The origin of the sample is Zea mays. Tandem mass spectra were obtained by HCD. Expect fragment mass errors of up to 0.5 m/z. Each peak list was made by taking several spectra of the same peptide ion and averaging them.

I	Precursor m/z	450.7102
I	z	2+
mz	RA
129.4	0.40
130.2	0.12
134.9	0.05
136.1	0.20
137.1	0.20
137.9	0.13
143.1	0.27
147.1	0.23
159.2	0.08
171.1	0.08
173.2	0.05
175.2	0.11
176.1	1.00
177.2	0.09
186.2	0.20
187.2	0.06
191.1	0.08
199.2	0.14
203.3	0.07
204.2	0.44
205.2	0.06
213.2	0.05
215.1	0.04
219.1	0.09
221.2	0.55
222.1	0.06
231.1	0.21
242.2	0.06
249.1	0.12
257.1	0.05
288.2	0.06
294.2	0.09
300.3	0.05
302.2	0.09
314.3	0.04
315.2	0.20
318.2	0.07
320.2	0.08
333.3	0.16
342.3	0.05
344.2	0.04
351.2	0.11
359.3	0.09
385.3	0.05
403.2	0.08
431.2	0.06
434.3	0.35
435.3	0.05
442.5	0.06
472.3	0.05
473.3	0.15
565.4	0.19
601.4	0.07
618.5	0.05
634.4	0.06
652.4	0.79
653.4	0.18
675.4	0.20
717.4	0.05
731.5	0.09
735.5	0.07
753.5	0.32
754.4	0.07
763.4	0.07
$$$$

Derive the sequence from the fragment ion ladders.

The precursor sits at m/z 450.7102 with charge 2+, so the neutral mass is 899.406 Da.

Start at 19.018 (water plus a proton) and follow the y series from the C-terminus:
y1 147.1: +128.1 = K/Q
y2 204.2: +57.1 = G
y3 333.3: +129.1 = E
y4 434.3: +101.0 = T
y5 565.4: +131.1 = M
y6 652.4: +87.0 = S
y7 753.5: +101.1 = T
From the end of the y ladder to the whole peptide (MH+): 146.9 = F

b series read N-terminus first; origin at a proton (1.007):
b2 249.1: +248.1 = possibly F + T, or M(+15.99) + T (order not shown)
b(n) 754.4: +505.3 = an unresolved gap
From the end of the b ladder to the whole peptide (MH+, less water): 128.0 = K/Q

Peptide match FTSMTEGK; calc. mass 899.406 Da. Telling K from Q takes more than these masses.

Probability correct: 0.99
Annotation: 652.4 = y6, 221.2 = a2, 204.2 = y2, 434.3 = y4, 753.5 = y7, 147.1 = y1, 231.1 = b2-H2O, 315.2 = y3-H2O, 186.2 = y2-H2O, 565.4 = y5, 653.4 = y6+i, 333.3 = y3, 130.2 = y1-NH3, 249.1 = b2, 754.4 = b7, 318.2 = b3-H2O, 735.5 = y7-H2O, 634.4 = y6-H2O, 435.3 = y4+i